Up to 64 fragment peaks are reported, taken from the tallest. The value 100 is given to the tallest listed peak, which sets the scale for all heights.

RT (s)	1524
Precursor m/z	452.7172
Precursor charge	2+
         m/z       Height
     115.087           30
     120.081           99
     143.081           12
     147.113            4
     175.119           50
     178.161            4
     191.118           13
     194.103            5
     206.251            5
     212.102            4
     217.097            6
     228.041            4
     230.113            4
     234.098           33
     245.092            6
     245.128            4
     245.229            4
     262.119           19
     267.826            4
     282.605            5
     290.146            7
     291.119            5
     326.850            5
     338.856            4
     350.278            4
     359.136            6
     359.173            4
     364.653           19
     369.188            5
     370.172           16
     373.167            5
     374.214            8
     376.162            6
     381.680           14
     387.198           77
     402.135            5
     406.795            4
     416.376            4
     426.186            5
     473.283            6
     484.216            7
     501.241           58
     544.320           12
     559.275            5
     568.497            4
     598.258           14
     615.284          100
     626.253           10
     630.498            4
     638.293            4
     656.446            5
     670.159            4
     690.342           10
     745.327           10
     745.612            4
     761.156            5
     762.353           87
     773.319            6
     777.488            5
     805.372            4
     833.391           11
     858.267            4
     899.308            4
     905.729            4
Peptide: AAFNNPDR 99%
Chemical formula: C38H57N13O13
Mass error: -0.0 ppm
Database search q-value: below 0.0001
Protein: Ubiquitin receptor RAD23 (CHLRE_08g366400v5, A0A2K3DGX6)
Protein positions: 179-186
Organism: Chlamydomonas reinhardtii
Labelled peaks:
175.119: y1
387.198: y3
501.241: y4
762.353: y6
381.680: y6++
833.391: y7
143.081: b2
615.284: b6
369.188: y3-H2O
370.172: y3-NH3
484.216: y4-NH3
745.327: y6-NH3
373.167: y6-NH3++
598.258: b6-NH3
115.087: a2
212.102: int(NP)
262.119: int(FN)
376.162: int(FNN)
120.081: imm F

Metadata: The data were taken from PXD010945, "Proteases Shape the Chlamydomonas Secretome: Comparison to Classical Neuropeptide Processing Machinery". The sample was obtained from Chlamydomonas reinhardtii. Sample details: material: soluble secretome of mating gametes; extract: SDS-PAGE gel slice, tryptic digest. The digest was prepared with trypsin. The instrument in this experiment was Orbitrap Fusion.